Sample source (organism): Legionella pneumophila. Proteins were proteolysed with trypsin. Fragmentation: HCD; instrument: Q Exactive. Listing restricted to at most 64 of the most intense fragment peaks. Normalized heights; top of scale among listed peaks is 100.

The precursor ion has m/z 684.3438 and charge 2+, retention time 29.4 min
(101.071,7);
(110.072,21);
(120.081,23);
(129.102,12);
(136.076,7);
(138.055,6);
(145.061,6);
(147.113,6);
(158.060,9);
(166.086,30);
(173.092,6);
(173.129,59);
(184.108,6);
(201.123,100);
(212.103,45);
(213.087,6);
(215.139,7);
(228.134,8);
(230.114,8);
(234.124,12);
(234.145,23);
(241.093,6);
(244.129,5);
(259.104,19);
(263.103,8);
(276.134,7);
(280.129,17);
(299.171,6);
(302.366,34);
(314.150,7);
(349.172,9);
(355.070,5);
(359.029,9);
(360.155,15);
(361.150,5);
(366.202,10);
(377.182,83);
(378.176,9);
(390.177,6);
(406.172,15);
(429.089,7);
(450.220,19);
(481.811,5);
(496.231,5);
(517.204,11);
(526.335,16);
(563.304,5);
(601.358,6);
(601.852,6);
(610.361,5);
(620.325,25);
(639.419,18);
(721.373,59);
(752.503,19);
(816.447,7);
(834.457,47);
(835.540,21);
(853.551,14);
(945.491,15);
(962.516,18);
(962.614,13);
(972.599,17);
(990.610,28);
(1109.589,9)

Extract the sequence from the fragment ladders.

The precursor m/z of 684.3438 at charge 2+ translates to a neutral mass of 1366.673 Da.

Take water plus a proton (19.018) as the start and read the y series from the C-terminus:
y1 147.113: +128.095 = K
y2 234.145: +87.032 = S
y3 349.172: +115.027 = D
y4 450.220: +101.048 = T
y5 563.304: +113.084 = L/I
y6 620.325: +57.021 = G
y7 721.373: +101.048 = T
y8 834.457: +113.084 = L/I
y9 962.516: +128.059 = Q
y10 1109.589: +147.073 = F
What remains between the final y ion and the whole peptide (MH+)? 258.09 = a gap consistent with E + E

We read the b series from the N-terminus, starting from a proton (1.007):
b2 145.061: +144.054 = a gap consistent with G + S
b3 259.104: +114.043 = N
b4 406.172: +147.068 = F

Result: (144.054 Da)NFQLTGLTDSK, incomplete where a mass is shown. Any L could be I.

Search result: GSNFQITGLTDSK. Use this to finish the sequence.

- GS: calculated 144.053, observed 144.054
Peptide mass: 1366.673 Da (calculated).

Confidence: 99%
Interpreted peaks: [(721.373, "y7"), (834.457, "y8"), (620.325, "y6"), (234.145, "y2"), (120.081, "imm. F"), (450.220, "y4"), (259.104, "b3"), (962.516, "y9"), (945.491, "y9-17"), (406.172, "b4"), (129.102, "y1-18"), (517.204, "b5-17"), (1109.589, "y10"), (378.176, "a4"), (349.172, "y3"), (816.447, "y8-18"), (101.071, "imm. Q"), (390.177, "int. NFQ"), (147.113, "y1"), (241.093, "b3-18"), (145.061, "b2"), (563.304, "y5")]